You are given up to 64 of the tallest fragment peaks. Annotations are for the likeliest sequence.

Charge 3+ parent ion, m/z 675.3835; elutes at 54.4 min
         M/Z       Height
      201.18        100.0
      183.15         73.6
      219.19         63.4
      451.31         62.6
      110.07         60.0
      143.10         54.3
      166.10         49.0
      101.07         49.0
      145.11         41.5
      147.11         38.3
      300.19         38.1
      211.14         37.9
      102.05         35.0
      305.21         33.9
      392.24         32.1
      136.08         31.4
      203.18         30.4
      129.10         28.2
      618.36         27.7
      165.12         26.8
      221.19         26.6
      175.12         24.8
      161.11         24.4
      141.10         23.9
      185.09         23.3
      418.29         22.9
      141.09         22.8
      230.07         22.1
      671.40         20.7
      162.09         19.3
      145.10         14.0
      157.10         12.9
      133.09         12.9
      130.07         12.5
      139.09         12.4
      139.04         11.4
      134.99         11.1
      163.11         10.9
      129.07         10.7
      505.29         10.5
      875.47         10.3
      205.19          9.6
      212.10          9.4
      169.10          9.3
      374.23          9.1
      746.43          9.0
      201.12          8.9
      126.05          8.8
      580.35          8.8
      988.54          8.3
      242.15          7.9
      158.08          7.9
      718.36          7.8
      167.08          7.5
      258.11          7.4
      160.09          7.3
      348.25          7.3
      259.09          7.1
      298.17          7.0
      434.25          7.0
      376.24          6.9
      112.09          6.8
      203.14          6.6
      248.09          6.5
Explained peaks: {"451.31": "y1", "101.07": "imm. Q", "102.05": "imm. E", "618.36": "b3", "505.29": "b2", "875.47": "b5", "746.43": "b4", "580.35": "y2", "988.54": "b6", "434.25": "b1"}
Possible identities: {"(itraq8)-EAIQELQQTVEK(itraq8)": 0.90}
Formula: C74[13C]14H150N22[15N]2O29 | Intensity explained: 16% | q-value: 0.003 | Precursor neutral mass: 2023.129 Da | Residues whose order the peaks leave open: Q7-V10

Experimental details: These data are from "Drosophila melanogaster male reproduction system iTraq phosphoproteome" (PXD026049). The sample was taken from Drosophila melanogaster. Recorded for this sample: material: male reproductive system (testis, accessory gland, ejaculatory duct, ejaculatory bulb); extract: TiO2 phosphopeptide enrichment; mixed conditions: Wolbachia wMel-infected and uninfected males, 3 replicates each. Protein digestion was performed with trypsin. Acquisition details: instrument Q Exactive HF, fragmentation HCD.